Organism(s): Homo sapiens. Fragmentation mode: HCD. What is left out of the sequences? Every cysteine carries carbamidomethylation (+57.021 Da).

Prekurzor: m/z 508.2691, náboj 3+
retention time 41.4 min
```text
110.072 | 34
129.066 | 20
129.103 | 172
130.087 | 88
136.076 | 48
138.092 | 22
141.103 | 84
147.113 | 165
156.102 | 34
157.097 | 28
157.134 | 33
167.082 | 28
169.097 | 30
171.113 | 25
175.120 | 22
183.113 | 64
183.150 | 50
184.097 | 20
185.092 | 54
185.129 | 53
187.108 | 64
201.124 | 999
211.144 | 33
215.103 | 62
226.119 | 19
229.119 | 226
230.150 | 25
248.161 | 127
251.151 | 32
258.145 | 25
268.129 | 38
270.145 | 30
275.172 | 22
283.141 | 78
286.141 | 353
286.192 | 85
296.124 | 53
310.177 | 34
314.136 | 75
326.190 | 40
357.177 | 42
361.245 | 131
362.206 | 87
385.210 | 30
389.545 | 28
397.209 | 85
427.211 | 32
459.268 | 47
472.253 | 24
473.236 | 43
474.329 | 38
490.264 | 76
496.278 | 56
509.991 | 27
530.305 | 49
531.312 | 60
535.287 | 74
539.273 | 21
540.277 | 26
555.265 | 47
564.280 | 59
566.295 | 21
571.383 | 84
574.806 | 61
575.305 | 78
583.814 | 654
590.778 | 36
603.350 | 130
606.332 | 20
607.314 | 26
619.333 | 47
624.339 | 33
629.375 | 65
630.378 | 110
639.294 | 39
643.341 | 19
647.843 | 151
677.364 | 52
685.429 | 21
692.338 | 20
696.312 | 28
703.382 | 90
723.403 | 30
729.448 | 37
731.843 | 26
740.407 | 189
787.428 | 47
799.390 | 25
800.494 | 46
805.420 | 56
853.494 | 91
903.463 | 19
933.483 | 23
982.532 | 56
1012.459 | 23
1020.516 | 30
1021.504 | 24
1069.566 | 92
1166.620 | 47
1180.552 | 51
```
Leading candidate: DLGAPSELHLQSQK - 0.99
PTMs: none
Theoretical neutral mass: 1521.7787 Da
Bond coverage: 12 of 13
Protein's organism: Homo sapiens
Measured neutral mass: 1521.785 Da
Peak assignments: immonium H = 110.072; int GA = 129.066; y1-18 = 129.103; y1-17 = 130.087; y2^2+ = 138.092; int AP-28 = 141.103; y1 = 147.113; int PS-28 = 157.097; int PS-18 = 167.082; int AP = 169.097; int LG = 171.113; int PS = 185.092; a2 = 201.124; int GAP = 226.119; b2 = 229.119; int LH = 251.151; a3 = 258.145; b3-18 = 268.129; y2 = 275.172; b3 = 286.141; int PSE-18 = 296.124; int PSE = 314.136; b4 = 357.177; y3 = 362.206; y4-18 = 472.253; y4-17 = 473.236; y4 = 490.264; y9^2+ = 535.287; int PSELH = 564.280; y10-18^2+ = 574.806; y10-17^2+ = 575.305; y10^2+ = 583.814; y5 = 603.350; y11^2+ = 619.333; y12^2+ = 647.843; int PSELHL = 677.364; y6 = 740.407; y7 = 853.494; y8 = 982.532; y9 = 1069.566; y10 = 1166.620